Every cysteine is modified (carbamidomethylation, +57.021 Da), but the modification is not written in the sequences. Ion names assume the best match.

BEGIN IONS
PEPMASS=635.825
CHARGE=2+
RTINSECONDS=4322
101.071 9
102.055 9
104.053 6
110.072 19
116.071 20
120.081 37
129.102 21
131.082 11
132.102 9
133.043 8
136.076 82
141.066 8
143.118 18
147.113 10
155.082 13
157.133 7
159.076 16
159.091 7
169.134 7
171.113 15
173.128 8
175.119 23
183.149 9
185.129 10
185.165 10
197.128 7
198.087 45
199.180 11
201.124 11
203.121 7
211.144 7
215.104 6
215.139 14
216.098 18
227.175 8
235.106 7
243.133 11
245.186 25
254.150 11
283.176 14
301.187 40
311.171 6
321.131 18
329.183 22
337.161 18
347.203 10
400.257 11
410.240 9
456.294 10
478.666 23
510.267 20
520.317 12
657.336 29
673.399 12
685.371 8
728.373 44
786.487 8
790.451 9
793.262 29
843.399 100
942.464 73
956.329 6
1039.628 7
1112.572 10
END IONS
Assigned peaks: [(175.119, "y1 +R"), (347.203, "y3 +TA"), (510.267, "y4 +Y"), (657.336, "y5 +F"), (728.373, "y6 +A"), (843.399, "y7 +D"), (942.464, "y8 +V"), (1112.572, "y10 +GL"), (159.076, "b2 +GT"), (216.098, "b3 +G"), (329.183, "b4 +L"), (141.066, "b2-H2O"), (198.087, "b3-H2O"), (311.171, "b4-H2O"), (410.240, "b5-H2O"), (131.082, "a2"), (301.187, "a4"), (143.118, "internal-GL-CO"), (171.113, "internal-GL"), (215.104, "internal-VD"), (120.081, "immonium F"), (136.076, "immonium Y")]
Possible identities:
1) GTGLVDAFYTAR	0.99
Monoisotopic mass: 1269.6354 Da
Share of listed intensity explained: 57%
Backbone bonds with an ion: 9 of 11
Observed mass: 1269.635 Da
Order not fixed by the main ion series: G1-T2, T10-A11

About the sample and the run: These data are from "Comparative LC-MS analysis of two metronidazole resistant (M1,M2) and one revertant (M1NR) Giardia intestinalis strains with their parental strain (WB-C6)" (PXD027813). The biological source of the sample is Giardia lamblia ATCC 50803. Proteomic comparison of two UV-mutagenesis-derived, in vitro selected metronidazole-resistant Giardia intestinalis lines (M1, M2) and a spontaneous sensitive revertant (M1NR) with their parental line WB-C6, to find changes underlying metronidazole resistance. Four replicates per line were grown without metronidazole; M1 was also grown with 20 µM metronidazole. Digestion enzyme: trypsin. The peptide ions were fragmented by HCD; the mass spectrometer was Q Exactive Plus.